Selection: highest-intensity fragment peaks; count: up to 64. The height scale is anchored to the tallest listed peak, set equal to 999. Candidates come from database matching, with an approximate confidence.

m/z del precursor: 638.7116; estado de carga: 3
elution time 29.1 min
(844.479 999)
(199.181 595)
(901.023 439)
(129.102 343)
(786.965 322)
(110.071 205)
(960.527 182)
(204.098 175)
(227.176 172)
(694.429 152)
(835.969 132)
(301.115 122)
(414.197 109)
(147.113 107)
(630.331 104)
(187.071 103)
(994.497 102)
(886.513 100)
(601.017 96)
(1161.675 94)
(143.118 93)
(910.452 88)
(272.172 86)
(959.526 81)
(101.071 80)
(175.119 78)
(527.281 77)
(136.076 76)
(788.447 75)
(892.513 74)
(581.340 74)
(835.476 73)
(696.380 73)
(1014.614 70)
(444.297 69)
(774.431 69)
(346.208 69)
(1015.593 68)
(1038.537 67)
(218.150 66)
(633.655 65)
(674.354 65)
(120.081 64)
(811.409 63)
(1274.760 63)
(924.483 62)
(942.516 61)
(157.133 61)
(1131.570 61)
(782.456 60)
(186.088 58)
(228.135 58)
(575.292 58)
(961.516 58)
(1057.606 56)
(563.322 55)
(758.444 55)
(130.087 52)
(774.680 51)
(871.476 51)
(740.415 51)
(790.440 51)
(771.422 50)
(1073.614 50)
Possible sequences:
  ILDGQILFKGRDLVQAK - almost certain, 99%
PTMs: none | Formula: C87H148N24O24 | Intensity explained: 63% | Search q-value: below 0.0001 | Species: Akkermansia muciniphila | Order not fixed by the main ion series: G10-V14
Identified fragments:
(844.479 999) [y15++]
(199.181 595) [a2]
(901.023 439) [y16++]
(129.102 343) [y1-H2O]
(786.965 322) [y14++]
(110.071 205) [none]
(960.527 182) [none]
(204.098 175) [none]
(227.176 172) [b2]
(694.429 152) [y12++]
(835.969 132) [y15-NH3++]
(301.115 122) [internal-DGQ]
(414.197 109) [internal-LDGQ]
(147.113 107) [y1]
(630.331 104) [none]
(187.071 103) [none]
(994.497 102) [none]
(886.513 100) [y8]
(601.017 96) [y16+++]
(1161.675 94) [y10]
(143.118 93) [none]
(910.452 88) [none]
(272.172 86) [none]
(959.526 81) [none]
(101.071 80) [imm(Q)]
(175.119 78) [none]
(527.281 77) [b5]
(136.076 76) [none]
(788.447 75) [none]
(892.513 74) [y16-NH3++]
(581.340 74) [y10++]
(835.476 73) [y15-H2O++]
(696.380 73) [none]
(1014.614 70) [y9]
(444.297 69) [none]
(774.431 69) [none]
(346.208 69) [y3]
(1015.593 68) [none]
(1038.537 67) [none]
(218.150 66) [y2]
(633.655 65) [none]
(674.354 65) [none]
(120.081 64) [imm(F)]
(811.409 63) [none]
(1274.760 63) [y11]
(924.483 62) [none]
(942.516 61) [none]
(157.133 61) [none]
(1131.570 61) [none]
(782.456 60) [none]
(186.088 58) [internal-GQ]
(228.135 58) [internal-VQ]
(575.292 58) [none]
(961.516 58) [none]
(1057.606 56) [none]
(563.322 55) [y15+++]
(758.444 55) [y13++]
(130.087 52) [y1-NH3]
(774.680 51) [none]
(871.476 51) [none]
(740.415 51) [none]
(790.440 51) [none]
(771.422 50) [none]
(1073.614 50) [none]

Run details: The sample was taken from Akkermansia muciniphila ATCC BAA-835. The proteins were cleaved with trypsin. Spectra were acquired by HCD fragmentation; the instrument was Orbitrap Exploris 480.